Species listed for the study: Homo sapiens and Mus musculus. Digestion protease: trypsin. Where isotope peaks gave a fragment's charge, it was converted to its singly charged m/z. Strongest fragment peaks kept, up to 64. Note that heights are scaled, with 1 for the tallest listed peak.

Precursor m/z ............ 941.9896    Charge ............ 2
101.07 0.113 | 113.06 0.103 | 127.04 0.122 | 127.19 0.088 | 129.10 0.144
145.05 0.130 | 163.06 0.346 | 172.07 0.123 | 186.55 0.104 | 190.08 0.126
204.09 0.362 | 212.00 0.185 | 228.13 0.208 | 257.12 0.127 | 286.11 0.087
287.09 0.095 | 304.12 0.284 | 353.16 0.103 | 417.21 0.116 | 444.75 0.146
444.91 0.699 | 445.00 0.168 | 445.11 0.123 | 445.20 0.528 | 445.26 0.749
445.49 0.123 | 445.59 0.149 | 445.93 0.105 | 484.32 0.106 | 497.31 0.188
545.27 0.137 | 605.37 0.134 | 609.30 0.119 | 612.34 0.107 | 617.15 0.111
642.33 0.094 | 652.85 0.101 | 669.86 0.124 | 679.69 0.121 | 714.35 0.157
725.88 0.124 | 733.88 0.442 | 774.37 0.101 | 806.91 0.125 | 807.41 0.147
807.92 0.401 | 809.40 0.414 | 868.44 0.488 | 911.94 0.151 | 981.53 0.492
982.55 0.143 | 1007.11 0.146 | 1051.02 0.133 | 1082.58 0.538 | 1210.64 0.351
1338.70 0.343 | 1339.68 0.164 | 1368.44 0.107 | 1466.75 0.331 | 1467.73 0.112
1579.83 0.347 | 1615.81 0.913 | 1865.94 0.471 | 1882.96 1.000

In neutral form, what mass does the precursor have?
1881.965 Da = 2 × (m/z − 1.00728).

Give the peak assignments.
y2 +GN at 190.08, y3 +N at 304.12, y4 +L at 417.21, y5 +Q at 545.27, b5 at 497.31, b6 +D at 612.34, b8 +QQ at 868.44, b9 +L at 981.53, b10 +T at 1082.58, b11 +Q at 1210.64, b12 +Q at 1338.70, b12(2+) at 669.86, b13 +Q at 1466.75, b13(2+) at 733.88, b14 +L at 1579.83, y2-H2O at 172.07, y3-H2O at 286.11, y3-NH3 at 287.09, prec at 1882.96, Imm-Q at 101.07

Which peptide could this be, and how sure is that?
#1 GRVAIDQQLTQQQLNGN - confident